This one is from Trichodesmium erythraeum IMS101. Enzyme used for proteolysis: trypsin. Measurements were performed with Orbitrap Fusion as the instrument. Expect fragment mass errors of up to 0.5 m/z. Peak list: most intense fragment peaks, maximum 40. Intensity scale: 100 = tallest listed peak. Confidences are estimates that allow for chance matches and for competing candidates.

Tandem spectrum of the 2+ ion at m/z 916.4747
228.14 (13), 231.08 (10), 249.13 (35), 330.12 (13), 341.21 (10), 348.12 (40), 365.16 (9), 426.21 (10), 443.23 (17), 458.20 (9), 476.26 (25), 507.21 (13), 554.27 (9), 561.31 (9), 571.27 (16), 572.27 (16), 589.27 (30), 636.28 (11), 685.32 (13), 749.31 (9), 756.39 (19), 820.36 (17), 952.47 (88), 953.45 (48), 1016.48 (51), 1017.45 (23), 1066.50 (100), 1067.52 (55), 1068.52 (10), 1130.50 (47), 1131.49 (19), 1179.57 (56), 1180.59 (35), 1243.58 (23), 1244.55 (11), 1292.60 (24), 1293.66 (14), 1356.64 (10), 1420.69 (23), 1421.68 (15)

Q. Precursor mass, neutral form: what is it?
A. 1830.935 Da, obtained as 2 × (m/z − 1.00728).

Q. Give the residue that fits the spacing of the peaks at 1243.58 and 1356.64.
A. The peaks are 113.06 apart, matching leucine or isoleucine (L/I) with residue mass 113.08.

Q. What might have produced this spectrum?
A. M[Oxidation]TVQLINPVAIEQGM[Oxidation]R
Estimated probability: 0.99
Alternative assignments: -

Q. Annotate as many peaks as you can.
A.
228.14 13 ?
231.08 10 b2-H2O
249.13 35 b2
330.12 13 b3-H2O
341.21 10 ?
348.12 40 b3
365.16 9 ?
426.21 10 ?
443.23 17 ?
458.20 9 b4-H2O
476.26 25 b4
507.21 13 y4
554.27 9 ?
561.31 9 a5
571.27 16 b5-H2O
572.27 16 b5-NH3
589.27 30 b5
636.28 11 y5
685.32 13 b6-NH3
749.31 9 y6
756.39 19 ?
820.36 17 y7
952.47 88 ?
953.45 48 ?
1016.48 51 y9
1017.45 23 y9 M+1
1066.50 100 b10-NH3
1067.52 55 b10-NH3 M+1
1068.52 10 ?
1130.50 47 y10
1131.49 19 y10 M+1
1179.57 56 b11-NH3
1180.59 35 b11-NH3 M+1
1243.58 23 y11
1244.55 11 y11 M+1
1292.60 24 ?
1293.66 14 ?
1356.64 10 y12
1420.69 23 ?
1421.68 15 ?

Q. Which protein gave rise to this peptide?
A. Elongation factor Tu (tuf, Q118Z2), residues 374 to 389.

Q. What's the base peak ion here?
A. m/z 1066.50, ion b10-NH3, the first 10 residues (MTVQLINPVA), charge 1+ after loss of ammonia.

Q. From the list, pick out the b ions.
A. b2, b3, b4 and b5.